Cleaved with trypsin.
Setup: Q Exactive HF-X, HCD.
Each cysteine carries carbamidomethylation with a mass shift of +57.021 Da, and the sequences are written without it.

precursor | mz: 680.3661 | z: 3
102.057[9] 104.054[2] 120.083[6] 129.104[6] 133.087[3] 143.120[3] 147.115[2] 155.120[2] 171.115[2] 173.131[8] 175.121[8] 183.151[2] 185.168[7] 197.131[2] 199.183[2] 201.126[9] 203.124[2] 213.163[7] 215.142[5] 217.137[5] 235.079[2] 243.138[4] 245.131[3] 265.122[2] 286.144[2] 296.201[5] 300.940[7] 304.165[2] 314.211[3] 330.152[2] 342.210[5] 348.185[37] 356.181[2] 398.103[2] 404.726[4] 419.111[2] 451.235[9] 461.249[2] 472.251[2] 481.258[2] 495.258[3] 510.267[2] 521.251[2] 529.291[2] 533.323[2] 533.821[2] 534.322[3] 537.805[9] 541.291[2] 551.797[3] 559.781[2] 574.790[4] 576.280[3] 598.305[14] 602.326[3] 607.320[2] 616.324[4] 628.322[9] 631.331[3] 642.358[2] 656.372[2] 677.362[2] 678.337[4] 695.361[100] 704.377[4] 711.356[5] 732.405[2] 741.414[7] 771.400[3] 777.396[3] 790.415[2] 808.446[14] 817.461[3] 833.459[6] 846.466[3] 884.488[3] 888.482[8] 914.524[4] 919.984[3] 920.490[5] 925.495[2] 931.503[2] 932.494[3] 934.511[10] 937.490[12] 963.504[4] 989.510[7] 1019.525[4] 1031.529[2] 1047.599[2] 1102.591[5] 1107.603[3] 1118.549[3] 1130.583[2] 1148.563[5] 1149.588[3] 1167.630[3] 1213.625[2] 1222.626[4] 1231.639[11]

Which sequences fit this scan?
LSM[Oxidation]LDKIDGLELPFFER [near certain]

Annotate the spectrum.
y1	175.121
y2	304.165
y3	451.235
y4	598.305
y5	695.361
y5++	348.185
y6	808.446
y6++	404.726
y7	937.490
y9	1107.603
y10	1222.626
y12++	732.405
y14++	846.466
y15++	919.984
y16++	963.504
b2	201.126
b4	461.249
b5	576.280
b6	704.377
b7	817.461
b8	932.494
b9	989.510
b9++	495.258
b10	1102.591
b10++	551.797
b11	1231.639
b11++	616.324
y5-NH3	678.337
y16-CH4SO++	931.503
b3-H2O	330.152
b11-H2O	1213.625
b11-H2O++	607.320
a2	173.131
int. GL-CO	143.120
int. GL	171.115
int. LE-CO	215.142
int. PF-CO	217.137
int. SM[Oxidation]	235.079
int. LE	243.138
int. PF	245.131
int. IDG	286.144
Imm-E	102.057
Imm-M	104.054
Imm-F	120.083
y15++ iso1	920.490

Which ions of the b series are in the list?
b2, b4, b5, b6, b7, b8, b9, b10 and b11.